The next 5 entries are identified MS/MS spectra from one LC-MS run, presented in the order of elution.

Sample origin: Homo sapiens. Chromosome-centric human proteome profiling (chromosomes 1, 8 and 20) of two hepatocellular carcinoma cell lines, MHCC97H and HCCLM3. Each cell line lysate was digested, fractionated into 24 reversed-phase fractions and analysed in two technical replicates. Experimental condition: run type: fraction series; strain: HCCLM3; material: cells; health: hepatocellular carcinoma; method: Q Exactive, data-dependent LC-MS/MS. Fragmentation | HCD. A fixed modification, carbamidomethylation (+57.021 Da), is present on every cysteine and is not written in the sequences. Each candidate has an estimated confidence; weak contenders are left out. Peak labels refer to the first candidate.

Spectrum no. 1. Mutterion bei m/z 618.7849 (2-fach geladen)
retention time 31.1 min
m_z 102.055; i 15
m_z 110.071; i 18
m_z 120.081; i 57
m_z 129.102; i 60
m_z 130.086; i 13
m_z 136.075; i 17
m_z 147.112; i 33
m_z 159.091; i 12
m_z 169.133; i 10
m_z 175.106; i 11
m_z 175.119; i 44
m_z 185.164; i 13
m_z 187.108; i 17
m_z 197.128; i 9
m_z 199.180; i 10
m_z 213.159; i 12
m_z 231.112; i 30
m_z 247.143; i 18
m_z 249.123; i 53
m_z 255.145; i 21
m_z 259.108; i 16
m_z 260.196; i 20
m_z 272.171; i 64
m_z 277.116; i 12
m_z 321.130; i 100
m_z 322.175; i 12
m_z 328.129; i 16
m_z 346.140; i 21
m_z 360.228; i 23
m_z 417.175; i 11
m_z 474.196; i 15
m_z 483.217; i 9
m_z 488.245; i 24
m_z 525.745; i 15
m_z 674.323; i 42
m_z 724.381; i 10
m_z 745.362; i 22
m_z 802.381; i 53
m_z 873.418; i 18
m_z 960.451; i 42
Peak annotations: y1 = 175.119 | y2 = 272.171 | y4 = 488.245 | y5 = 674.323 | y6 = 745.362 | y7 = 802.381 | y8 = 873.418 | y9 = 960.451 | b2 = 277.116 | y2-NH3 = 255.145 | b2-H2O = 259.108 | b3-H2O = 346.140 | b4-H2O = 417.175 | b5-H2O = 474.196 | a1 = 102.055 | a2 = 249.123 | imm(F) = 120.081 | imm(W) = 159.091
Suggested sequence: EFSAGAWSEPR
Certainty: 99%
Other possibilities: none found
Modified residues: none
Order not shown by the fragments: E1-F2, S8-E9

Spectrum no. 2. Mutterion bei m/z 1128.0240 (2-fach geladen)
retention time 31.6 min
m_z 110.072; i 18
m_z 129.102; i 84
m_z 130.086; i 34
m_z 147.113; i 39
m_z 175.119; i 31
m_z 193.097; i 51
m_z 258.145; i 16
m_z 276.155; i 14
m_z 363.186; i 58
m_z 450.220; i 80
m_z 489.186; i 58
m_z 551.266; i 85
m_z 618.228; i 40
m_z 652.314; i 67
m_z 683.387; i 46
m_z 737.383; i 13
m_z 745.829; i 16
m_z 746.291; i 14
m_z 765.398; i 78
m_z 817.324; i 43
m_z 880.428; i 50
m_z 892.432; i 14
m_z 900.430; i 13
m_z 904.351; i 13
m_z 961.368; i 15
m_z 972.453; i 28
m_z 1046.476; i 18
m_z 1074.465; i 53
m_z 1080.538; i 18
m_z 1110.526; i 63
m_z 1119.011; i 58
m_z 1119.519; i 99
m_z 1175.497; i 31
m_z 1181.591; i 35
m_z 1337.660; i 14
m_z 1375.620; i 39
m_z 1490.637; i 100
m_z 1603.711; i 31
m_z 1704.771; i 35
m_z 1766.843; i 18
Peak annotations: y1 = 147.113 | y2 = 276.155 | y3 = 363.186 | y4 = 450.220 | y5 = 551.266 | y6 = 652.314 | y7 = 765.398 | y8 = 880.428 | y10 = 1080.538 | y11 = 1181.591 | y17 = 1766.843 | b4 = 489.186 | b5 = 618.228 | b6 = 746.291 | b7 = 817.324 | b8 = 904.351 | b9 = 961.368 | b10 = 1074.465 | b11 = 1175.497 | b13 = 1375.620 | b14 = 1490.637 | b14(2+) = 745.829 | b15 = 1603.711 | b16 = 1704.771 | y1-H2O = 129.102 | y1-NH3 = 130.086 | y2-H2O = 258.145 | b20-NH3(2+) = 1046.476 | precursor-H2O(2+) = 1119.011 | precursor-NH3(2+) = 1119.519
Suggested sequence: GRCDEQASGLTSLDLTTSSEK
Certainty: 99%
Other possibilities: none found
Modified residues: only the fixed ones
Order not shown by the fragments: G1-D4, S12-L13

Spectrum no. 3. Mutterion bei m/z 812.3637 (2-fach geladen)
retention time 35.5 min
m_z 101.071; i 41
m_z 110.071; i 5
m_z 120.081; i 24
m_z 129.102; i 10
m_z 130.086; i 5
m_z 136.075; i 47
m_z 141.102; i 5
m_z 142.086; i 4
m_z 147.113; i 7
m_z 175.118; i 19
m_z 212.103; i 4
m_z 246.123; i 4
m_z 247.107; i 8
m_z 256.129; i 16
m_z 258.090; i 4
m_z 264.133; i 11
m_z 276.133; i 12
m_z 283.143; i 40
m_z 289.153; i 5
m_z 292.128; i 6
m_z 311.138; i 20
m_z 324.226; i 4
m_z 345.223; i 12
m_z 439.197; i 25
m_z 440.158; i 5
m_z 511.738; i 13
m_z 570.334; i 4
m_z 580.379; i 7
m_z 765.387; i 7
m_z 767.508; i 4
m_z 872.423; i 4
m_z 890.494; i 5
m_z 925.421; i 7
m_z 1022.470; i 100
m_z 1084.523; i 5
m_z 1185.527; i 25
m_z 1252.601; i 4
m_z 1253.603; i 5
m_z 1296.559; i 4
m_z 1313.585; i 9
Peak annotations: y1 = 175.118 | y3 = 345.223 | y6 = 765.387 | y7 = 925.421 | y8 = 1022.470 | y8(2+) = 511.738 | y9 = 1185.527 | y10 = 1313.585 | b2 = 311.138 | b3 = 439.197 | y10-NH3 = 1296.559 | a2 = 283.143 | internal PC = 258.090 | internal QY-CO = 264.133 | internal FQ = 276.133 | internal QY = 292.128 | imm(Q) = 101.071 | imm(F) = 120.081 | imm(Y) = 136.075
Suggested sequence: YFQYPCYQEGLR
Certainty: 99%
Other possibilities: none found
Modified residues: only the fixed ones
Order not shown by the fragments: Y1-F2, Y7-E9, G10-L11

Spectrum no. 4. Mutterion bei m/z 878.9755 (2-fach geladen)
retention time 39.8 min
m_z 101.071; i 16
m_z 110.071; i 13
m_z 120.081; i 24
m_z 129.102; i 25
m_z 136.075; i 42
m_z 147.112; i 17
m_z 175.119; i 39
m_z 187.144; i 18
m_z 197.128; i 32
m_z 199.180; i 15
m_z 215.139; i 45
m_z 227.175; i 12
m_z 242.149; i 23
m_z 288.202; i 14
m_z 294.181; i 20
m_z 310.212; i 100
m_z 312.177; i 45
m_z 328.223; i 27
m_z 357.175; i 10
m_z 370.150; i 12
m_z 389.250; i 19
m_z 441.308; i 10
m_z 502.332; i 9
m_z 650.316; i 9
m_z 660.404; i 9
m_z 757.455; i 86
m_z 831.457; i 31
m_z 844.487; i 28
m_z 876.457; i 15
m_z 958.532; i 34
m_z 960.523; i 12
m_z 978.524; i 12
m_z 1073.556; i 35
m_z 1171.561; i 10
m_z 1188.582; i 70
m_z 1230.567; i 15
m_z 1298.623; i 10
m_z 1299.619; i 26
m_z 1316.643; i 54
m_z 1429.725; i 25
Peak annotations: y1 = 175.119 | y2 = 288.202 | y3 = 389.250 | y4 = 502.332 | y6 = 660.404 | y7 = 757.455 | y8 = 844.487 | y9 = 958.532 | y10 = 1073.556 | y11 = 1188.582 | y12 = 1316.643 | y13 = 1429.725 | b2 = 215.139 | b3 = 328.223 | b4 = 441.308 | y11-NH3 = 1171.561 | y12-H2O = 1298.623 | y12-NH3 = 1299.619 | y12-NH3(2+) = 650.316 | b2-H2O = 197.128 | b3-H2O = 310.212 | a2 = 187.144 | internal IL-CO = 199.180 | internal IL = 227.175 | internal LQ = 242.149 | internal LQD = 357.175 | imm(Q) = 101.071
Suggested sequence: LTILQDDNSPGTLTLR
Certainty: 99%
Other possibilities: none found
Modified residues: none
Order not shown by the fragments: L1-T2, G11-T12

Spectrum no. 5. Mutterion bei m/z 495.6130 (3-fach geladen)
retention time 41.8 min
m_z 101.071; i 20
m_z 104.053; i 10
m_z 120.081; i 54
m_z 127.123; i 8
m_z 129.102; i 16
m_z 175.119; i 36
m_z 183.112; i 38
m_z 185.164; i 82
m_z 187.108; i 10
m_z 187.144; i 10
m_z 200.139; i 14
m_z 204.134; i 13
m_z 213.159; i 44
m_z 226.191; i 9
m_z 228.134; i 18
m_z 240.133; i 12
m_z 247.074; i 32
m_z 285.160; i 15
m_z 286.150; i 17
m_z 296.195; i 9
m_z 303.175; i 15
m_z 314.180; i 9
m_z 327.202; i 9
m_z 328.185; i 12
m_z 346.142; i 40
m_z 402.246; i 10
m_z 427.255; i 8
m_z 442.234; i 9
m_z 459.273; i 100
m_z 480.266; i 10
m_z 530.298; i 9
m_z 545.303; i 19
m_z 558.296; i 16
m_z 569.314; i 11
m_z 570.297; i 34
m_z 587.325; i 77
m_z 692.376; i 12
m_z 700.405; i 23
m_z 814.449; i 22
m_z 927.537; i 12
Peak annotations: y1 = 175.119 | y2 = 303.175 | y3 = 402.246 | y4 = 459.273 | y5 = 587.325 | y6 = 700.405 | y7 = 814.449 | y8 = 927.537 | b2 = 213.159 | b5 = 558.296 | y2-NH3 = 286.150 | y4-NH3 = 442.234 | y5-NH3 = 570.297 | a2 = 185.164 | a5 = 530.298 | internal LN-CO = 200.139 | internal LN = 228.134 | internal MD = 247.074 | internal VLN = 327.202 | internal DVL = 328.185 | internal VMD = 346.142 | imm(Q) = 101.071 | imm(M) = 104.053
Suggested sequence: LVMDVLNIQGVQR
Certainty: 99%
Other possibilities: none found
Modified residues: none
Order not shown by the fragments: L1-V2, M3-V5